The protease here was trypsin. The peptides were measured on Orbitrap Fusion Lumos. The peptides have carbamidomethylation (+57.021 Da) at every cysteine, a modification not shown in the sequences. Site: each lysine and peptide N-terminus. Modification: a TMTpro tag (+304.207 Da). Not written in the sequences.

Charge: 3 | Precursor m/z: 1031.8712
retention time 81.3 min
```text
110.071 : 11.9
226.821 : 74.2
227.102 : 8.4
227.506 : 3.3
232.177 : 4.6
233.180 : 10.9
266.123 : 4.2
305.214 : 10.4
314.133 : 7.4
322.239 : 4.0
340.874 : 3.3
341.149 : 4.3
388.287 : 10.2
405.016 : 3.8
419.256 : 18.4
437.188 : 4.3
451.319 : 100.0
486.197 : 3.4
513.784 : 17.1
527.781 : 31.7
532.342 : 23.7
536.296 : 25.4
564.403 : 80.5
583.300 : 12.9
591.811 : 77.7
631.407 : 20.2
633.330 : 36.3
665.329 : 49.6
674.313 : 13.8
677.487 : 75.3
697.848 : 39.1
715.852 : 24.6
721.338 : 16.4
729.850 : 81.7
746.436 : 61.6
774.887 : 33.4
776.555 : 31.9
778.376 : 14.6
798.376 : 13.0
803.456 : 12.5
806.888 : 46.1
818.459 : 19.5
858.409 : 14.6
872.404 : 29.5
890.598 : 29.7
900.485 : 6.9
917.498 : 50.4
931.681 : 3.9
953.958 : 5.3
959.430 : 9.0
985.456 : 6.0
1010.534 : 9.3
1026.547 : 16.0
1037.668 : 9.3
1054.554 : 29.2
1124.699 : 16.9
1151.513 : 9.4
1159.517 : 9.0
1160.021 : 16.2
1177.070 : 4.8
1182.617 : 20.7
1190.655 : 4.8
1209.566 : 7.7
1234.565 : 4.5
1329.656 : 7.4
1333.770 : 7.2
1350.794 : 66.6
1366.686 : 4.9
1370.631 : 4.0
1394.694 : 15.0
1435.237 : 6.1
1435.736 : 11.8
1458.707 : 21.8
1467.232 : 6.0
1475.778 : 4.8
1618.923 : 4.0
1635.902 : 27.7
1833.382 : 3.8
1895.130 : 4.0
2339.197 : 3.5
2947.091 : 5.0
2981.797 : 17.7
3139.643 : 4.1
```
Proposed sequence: NIVDGNHQM(ox)EPGMPESFNVLLK
Match confidence: high, 99%
PTMs: oxidation on M9
Chemical formula: C123[13C]14H219N31[15N]4O41S2
Monoisotopic mass: 3092.5920 Da
Observed mass: 3092.592 Da
Stretches of unproven order: P14-E15
Fragment assignments: y1 451.319 | y2 564.403 | y3 677.487 | y4 776.555 | y5 890.598 | y6 1037.668 | y7 1124.699 | y9 1350.794 | y12 1635.902 | y12++ 818.459 | b1 419.256 | b2 532.342 | b3 631.407 | b4 746.436 | b5 803.456 | b6 917.498 | b7 1054.554 | b7++ 527.781 | b8 1182.617 | b8++ 591.811 | b9 1329.656 | b9++ 665.329 | b10 1458.707 | b10++ 729.850 | b11++ 778.376 | b12++ 806.888 | b13++ 872.404 | b15++ 985.456 | b18++ 1159.517 | y9-NH3 1333.770 | b8-NH3++ 583.300 | b10-CH4SO 1394.694 | b10-NH3++ 721.338 | b12-NH3++ 798.376 | p-CH4SO+++ 1010.534 | internal-EP 227.102 | internal-HQ 266.123 | internal-PES 314.133 | internal-GNHQ 437.188 | internal-PESFNV 674.313 | Imm-H 110.071 | cleaved tag 305.214 | b18++ isotope 1160.021